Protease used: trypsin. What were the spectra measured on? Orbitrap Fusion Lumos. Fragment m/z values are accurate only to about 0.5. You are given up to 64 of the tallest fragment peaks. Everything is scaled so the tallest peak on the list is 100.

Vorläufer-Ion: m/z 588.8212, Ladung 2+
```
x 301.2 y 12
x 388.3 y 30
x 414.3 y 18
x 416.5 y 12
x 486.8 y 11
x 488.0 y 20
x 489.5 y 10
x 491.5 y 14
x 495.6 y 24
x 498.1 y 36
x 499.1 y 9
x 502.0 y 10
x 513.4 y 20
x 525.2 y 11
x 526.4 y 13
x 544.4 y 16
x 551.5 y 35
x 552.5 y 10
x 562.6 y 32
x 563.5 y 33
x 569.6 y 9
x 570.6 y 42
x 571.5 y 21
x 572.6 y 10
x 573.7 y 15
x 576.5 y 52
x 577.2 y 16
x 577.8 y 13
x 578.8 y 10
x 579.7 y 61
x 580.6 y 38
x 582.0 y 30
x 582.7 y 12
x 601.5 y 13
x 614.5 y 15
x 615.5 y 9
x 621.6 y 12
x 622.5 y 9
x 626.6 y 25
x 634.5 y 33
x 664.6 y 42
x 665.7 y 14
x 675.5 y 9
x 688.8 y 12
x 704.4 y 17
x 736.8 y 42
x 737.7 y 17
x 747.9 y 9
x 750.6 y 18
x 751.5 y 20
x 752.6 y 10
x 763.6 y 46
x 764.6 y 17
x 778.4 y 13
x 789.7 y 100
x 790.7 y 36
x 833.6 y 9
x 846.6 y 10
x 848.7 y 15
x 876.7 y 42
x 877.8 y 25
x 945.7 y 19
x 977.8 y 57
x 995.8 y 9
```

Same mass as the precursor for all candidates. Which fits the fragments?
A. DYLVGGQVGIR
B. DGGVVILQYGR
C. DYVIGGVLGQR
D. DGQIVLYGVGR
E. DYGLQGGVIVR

D
Count the b and y ions that match: 2 for A, 2 for B, 3 for C, 12 for D and 5 for E.

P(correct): 99%
Assignments: 301.2 -> b3, 388.3 -> y4, 414.3 -> b4, 513.4 -> b5, 551.5 -> y5, 552.5 -> y5 M+1, 579.7 -> parent-18^2, 626.6 -> b6, 664.6 -> y6, 665.7 -> y6 M+1, 763.6 -> y7, 764.6 -> y7 M+1, 789.7 -> b7, 790.7 -> b7 M+1, 846.6 -> b8, 876.7 -> y8, 877.8 -> y8 M+1, 945.7 -> b9